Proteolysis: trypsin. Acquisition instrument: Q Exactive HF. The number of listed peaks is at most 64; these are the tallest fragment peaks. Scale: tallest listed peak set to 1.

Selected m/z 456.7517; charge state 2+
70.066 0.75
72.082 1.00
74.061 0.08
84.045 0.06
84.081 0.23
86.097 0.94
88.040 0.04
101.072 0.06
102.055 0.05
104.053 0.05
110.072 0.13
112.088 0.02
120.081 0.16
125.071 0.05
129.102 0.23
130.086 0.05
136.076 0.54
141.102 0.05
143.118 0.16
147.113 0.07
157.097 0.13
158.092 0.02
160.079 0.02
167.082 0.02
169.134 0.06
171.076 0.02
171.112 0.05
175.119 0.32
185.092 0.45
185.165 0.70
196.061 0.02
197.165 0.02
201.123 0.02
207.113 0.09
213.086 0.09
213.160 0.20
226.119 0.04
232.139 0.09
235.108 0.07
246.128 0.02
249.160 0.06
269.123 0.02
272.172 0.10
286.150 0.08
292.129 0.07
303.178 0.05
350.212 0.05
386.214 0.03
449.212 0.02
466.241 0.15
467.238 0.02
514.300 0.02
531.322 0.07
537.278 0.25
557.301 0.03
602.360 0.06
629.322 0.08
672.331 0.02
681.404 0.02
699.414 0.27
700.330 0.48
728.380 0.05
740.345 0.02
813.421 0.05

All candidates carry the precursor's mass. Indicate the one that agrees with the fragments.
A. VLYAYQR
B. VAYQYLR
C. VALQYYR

Choice A (VLYAYQR). b and y ion matches: 6 for A, 3 for B and 3 for C.

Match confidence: high
Fragment annotation:
  175.119 y(1)
  303.178 y(2)
  466.241 y(3)
  537.278 y(4)
  813.421 y(6)
  213.160 b(2)
  158.092 y(1)-NH3
  286.150 y(2)-NH3
  449.212 y(3)-NH3
  185.165 a(2)
  207.113 int. YA-CO
  235.108 int. YA
  292.129 int. YQ
  72.082 imm V
  84.045 imm Q-NH3
  86.097 imm L/I
  101.072 imm Q
  112.088 imm R-NH3
  136.076 imm Y